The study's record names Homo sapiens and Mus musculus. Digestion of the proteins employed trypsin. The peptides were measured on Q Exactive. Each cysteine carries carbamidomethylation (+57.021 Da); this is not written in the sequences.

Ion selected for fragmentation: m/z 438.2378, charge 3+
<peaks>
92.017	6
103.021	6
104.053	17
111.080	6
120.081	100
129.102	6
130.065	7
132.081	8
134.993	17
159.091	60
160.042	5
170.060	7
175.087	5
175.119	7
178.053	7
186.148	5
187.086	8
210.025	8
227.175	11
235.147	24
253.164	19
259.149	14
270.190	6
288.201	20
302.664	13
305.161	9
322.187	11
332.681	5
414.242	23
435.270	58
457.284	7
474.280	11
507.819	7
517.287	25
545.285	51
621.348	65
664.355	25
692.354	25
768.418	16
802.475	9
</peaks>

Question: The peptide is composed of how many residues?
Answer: It has 10 residues.

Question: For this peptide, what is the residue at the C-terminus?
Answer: Phenylalanine [F].

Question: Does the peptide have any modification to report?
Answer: None to report.

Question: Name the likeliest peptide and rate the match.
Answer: {"IRSGMFWLRF": 0.99}

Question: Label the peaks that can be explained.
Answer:
104.053,immonium M
120.081,immonium F
159.091,immonium W
253.164,b2-NH3
270.190,b2
302.664,y4-NH3^2
305.161,y2-NH3
322.187,y2
414.242,b4
435.270,y3
517.287,a5
545.285,b5
621.348,y4
664.355,a6
692.354,b6
768.418,y5

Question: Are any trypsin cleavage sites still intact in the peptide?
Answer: Yes: after R2 and R9 (2 in all).

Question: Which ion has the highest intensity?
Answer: The peak at m/z 120.081 is the ion immonium F, which here means the immonium ion of phenylalanine.